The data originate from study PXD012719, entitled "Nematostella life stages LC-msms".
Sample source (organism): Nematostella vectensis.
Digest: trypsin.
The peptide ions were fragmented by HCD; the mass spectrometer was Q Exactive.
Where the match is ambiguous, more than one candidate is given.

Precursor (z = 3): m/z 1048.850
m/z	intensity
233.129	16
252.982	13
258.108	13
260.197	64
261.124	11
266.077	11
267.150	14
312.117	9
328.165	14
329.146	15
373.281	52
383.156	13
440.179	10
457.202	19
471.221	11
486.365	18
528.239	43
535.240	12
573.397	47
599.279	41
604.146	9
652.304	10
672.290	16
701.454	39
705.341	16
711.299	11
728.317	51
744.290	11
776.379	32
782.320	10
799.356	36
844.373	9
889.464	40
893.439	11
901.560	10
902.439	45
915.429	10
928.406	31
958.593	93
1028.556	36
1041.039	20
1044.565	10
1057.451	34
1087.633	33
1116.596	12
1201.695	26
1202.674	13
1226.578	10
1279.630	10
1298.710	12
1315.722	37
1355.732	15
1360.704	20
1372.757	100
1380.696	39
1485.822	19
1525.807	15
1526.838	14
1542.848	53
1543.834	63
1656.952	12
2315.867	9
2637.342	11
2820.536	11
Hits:
1) AQQEAAEAEEMATELGLGNNEGSLQSLILK | near certain
Modified residues: none; Elemental formula: C131H218N36O51S; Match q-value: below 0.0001; From protein: J domain-containing protein (NEMVEDRAFT_v1g184512, A7S1H0); Protein positions: 191-220; Order taken from the database: A1-Q3, M11-L15, S23-L24, L29-K30
Peak assignments: QE internal 258.108 | y2 260.197 | b3 328.165 | QEA internal 329.146 | y3 373.281 | b4-NH3 440.179 | b4 457.202 | y4 486.365 | b5 528.239 | y5 573.397 | b6 599.279 | y6 701.454 | b7-NH3 711.299 | b7 728.317 | b8-NH3 782.320 | b8 799.356 | y8 901.560 | b9 928.406 | y9 958.593 | y20²⁺ 1044.565 | b10 1057.451 | y10 1087.633 | y11 1201.695 | y12-NH3 1298.710 | y12 1315.722 | y13-NH3 1355.732 | y13 1372.757 | y14 1485.822 | y15-NH3 1525.807 | y15 1542.848